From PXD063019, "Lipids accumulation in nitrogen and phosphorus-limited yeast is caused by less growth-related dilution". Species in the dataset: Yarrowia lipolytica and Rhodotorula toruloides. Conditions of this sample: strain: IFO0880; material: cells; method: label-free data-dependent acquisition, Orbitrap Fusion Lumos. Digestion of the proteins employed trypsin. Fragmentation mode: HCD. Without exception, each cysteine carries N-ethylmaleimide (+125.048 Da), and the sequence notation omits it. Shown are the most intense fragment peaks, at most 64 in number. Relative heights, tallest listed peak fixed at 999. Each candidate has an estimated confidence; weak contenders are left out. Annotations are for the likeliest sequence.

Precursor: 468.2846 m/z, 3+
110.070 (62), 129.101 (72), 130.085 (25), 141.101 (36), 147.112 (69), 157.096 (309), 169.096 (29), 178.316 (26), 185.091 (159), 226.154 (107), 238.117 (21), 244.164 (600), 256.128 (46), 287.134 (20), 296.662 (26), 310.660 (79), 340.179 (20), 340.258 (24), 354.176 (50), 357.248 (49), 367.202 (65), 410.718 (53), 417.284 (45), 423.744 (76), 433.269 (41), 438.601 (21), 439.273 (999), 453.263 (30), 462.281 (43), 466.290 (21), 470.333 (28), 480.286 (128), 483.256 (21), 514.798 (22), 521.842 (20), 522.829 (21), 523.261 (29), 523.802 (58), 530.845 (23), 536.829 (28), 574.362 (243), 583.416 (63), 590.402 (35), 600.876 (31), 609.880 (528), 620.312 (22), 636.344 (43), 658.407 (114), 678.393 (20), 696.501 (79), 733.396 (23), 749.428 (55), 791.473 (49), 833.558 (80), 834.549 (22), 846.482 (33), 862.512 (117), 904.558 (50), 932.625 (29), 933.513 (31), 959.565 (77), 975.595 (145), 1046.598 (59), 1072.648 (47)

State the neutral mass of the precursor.
Taking the proton mass 1.00728 off the m/z and then multiplying by 3 gives 1401.832 Da.

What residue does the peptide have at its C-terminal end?
K (lysine).

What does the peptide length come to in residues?
It contains 13 residues.

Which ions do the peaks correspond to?
147.112 = y1+ | 244.164 = y2+ | 357.248 = y3+ | 470.333 = y4+ | 583.416 = y5+ | 696.501 = y6+ | 833.558 = y7+ | 417.284 = y7++ | 932.625 = y8+ | 530.845 = y9++ | 574.362 = y10++ | 609.880 = y11++ | 658.407 = y12++ | 439.273 = y12+++ | 185.091 = b2+ | 256.128 = b3+ | 354.176 = b7++ | 410.718 = b8++ | 933.513 = b9+ | 1046.598 = b10+ | 523.802 = b10++ | 129.101 = y1-H2O+ | 130.085 = y1-NH3+ | 226.154 = y2-H2O+ | 600.876 = y11-H2O++ | 238.117 = b3-H2O+ | 514.798 = b10-H2O++ | 157.096 = a2+ | 462.281 = precursor-H2O+++ | 141.101 = internal PA-CO | 169.096 = internal PA | 287.134 = internal ASQ | 340.258 = internal LLL | 483.256 = internal PASQV | 620.312 = internal PASQVH | 110.070 = imm H

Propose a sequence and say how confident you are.
- SPASQVHLLLIPK - 0.99